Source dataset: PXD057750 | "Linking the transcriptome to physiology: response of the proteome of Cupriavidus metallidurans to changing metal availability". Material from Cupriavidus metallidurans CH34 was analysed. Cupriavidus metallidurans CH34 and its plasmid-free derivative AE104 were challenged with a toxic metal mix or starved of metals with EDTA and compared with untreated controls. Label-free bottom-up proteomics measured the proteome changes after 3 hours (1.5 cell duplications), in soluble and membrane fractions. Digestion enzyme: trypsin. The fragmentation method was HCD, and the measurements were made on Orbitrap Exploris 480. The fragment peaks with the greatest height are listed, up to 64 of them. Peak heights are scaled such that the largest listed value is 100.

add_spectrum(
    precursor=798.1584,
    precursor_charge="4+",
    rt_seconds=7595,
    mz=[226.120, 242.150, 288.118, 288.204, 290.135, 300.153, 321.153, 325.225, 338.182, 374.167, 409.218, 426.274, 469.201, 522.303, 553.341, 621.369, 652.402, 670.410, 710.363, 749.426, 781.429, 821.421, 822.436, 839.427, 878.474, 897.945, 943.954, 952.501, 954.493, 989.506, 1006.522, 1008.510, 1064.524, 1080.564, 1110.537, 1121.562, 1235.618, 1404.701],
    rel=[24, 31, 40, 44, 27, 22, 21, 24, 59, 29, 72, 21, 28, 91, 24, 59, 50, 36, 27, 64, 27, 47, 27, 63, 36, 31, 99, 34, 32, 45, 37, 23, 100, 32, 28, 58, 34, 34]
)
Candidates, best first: {"ELKPGAGGEIQLTDAIQSM[+15.9949]LDQEQVLAYR": "90%"}
Chemical formula: C137H225N37O48S
Monoisotopic mass: 3188.6023 Da
Cleavages seen: 11 of 28
Taxon: Cupriavidus metallidurans
Order not shown by the fragments: E1-E9, L12-L20, Y28-R29
Interpreted peaks:
| m/z | ion |
|---|---|
| 338.182 | y2 |
| 409.218 | y3 |
| 522.303 | y4 |
| 621.369 | y5 |
| 749.426 | y6 |
| 878.474 | y7 |
| 1006.522 | y8 |
| 1121.562 | y9 |
| 839.427 | b9 |
| 952.501 | b10 |
| 1080.564 | b11 |
| 321.153 | y2-NH3 |
| 989.506 | y8-NH3 |
| 1404.701 | y12-CH4SO |
| 1110.537 | y19-H2O²⁺ |
| 821.421 | b9-H2O |
| 226.120 | internal-PGA |
| 242.150 | internal-IQ |
| 288.118 | internal-TDA |
| 300.153 | internal-GEI |
| 469.201 | internal-PGAGGE |